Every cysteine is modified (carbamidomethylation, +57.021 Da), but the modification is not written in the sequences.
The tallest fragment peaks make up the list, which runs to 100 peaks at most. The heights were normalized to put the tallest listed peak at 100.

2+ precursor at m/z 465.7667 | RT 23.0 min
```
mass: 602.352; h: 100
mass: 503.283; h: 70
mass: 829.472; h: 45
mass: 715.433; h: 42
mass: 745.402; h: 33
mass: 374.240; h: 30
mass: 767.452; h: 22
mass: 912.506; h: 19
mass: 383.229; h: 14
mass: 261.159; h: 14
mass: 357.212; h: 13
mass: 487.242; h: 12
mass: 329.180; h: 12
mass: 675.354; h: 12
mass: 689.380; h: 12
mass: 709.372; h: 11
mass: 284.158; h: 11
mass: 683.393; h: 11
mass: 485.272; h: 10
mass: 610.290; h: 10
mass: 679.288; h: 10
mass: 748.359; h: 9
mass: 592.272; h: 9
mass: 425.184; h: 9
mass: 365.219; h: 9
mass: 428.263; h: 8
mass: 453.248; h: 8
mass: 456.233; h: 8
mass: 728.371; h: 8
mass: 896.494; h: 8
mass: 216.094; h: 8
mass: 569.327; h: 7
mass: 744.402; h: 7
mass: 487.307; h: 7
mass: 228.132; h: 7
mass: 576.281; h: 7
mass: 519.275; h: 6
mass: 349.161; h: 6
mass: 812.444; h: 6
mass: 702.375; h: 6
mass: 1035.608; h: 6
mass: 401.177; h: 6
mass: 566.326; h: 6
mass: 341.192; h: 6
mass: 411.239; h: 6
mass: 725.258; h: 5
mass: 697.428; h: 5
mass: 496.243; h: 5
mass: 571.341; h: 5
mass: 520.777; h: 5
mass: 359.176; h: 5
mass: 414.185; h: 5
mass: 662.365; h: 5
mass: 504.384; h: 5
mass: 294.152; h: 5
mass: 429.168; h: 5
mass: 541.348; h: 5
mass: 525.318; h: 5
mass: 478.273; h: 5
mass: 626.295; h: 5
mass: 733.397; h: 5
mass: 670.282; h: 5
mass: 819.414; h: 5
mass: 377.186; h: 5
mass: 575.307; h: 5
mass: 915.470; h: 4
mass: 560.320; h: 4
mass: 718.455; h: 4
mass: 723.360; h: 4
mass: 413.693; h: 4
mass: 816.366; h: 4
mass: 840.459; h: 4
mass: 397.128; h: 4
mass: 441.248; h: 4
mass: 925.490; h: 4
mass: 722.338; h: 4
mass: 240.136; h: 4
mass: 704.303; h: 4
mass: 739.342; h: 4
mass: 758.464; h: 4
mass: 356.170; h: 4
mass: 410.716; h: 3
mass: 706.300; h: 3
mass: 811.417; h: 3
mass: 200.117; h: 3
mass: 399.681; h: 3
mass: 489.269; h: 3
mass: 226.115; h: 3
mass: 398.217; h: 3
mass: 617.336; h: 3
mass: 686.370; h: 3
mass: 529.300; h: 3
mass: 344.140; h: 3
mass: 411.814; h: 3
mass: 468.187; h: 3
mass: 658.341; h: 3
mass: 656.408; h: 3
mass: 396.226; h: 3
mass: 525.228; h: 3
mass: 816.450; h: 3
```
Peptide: TNIVELNK (confidence 99%)
Mods: none; Chemical formula: C40H71N11O14; Error: +0.7 ppm; Backbone bonds with an ion: 6 of 7; Species: Flavobacterium johnsoniae; Measured neutral mass: 929.519 Da; Stretches of unproven order: N7-K8
Marked peaks:
mz,ion
602.35,y5
503.28,y4
829.47,y7
715.43,y6
374.24,y3
261.16,y2
357.21,y3-NH3
329.18,b3
485.27,y4-H2O
216.09,b2
812.44,y7-NH3
697.43,y6-H2O

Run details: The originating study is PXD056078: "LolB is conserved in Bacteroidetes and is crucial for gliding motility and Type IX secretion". The origin of the sample is Flavobacterium johnsoniae. Proteins were cut into peptides with trypsin. Data acquired on timsTOF Pro.